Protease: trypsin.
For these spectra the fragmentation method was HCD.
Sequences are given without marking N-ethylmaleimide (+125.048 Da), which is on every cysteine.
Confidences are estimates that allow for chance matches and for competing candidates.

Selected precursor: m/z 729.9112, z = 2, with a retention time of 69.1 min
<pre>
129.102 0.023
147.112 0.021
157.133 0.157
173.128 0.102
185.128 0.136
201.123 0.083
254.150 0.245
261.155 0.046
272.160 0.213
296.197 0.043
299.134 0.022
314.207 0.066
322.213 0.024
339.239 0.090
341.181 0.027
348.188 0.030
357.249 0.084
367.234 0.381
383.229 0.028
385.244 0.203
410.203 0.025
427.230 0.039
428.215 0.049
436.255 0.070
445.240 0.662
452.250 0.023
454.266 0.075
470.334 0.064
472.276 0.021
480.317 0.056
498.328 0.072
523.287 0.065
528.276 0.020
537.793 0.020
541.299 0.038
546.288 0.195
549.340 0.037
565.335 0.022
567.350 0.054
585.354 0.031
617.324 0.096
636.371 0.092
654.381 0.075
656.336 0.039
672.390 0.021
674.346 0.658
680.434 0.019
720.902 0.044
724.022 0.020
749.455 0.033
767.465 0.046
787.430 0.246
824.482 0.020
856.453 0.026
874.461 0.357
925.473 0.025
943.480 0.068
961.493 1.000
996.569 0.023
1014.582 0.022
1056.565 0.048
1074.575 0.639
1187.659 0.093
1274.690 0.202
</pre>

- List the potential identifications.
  {"ALSILSSIGATPSNK": "99%"}

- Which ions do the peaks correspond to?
  * 129.102 = y1-H2O
* 147.112 = y1
* 157.133 = a2
* 173.128 = internal LS-CO
* 185.128 = b2
* 201.123 = internal LS
* 254.150 = b3-H2O
* 261.155 = y2
* 272.160 = b3
* 296.197 = internal LSI-H2O
* 299.134 = internal PSN
* 314.207 = internal LSI
* 348.188 = y3
* 357.249 = a4
* 367.234 = b4-H2O
* 385.244 = b4
* 427.230 = y4-H2O
* 428.215 = y4-NH3
* 445.240 = y4
* 470.334 = a5
* 480.317 = b5-H2O
* 498.328 = b5
* 528.276 = y5-H2O
* 537.793 = y11²⁺
* 546.288 = y5
* 567.350 = b6-H2O
* 585.354 = b6
* 617.324 = y6
* 654.381 = b7-H2O
* 656.336 = y7-H2O
* 672.390 = b7
* 674.346 = y7
* 720.902 = parent-H2O²⁺
* 767.465 = b8-H2O
* 787.430 = y8
* 824.482 = b9-H2O
* 856.453 = y9-H2O
* 874.461 = y9
* 943.480 = y10-H2O
* 961.493 = y10
* 996.569 = b11-H2O
* 1014.582 = b11
* 1056.565 = y11-H2O
* 1074.575 = y11
* 1187.659 = y12
* 1274.690 = y13

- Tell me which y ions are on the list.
  y1, y2, y3, y4, y5, y6, y7, y8, y9, y10, y11, y12 and y13.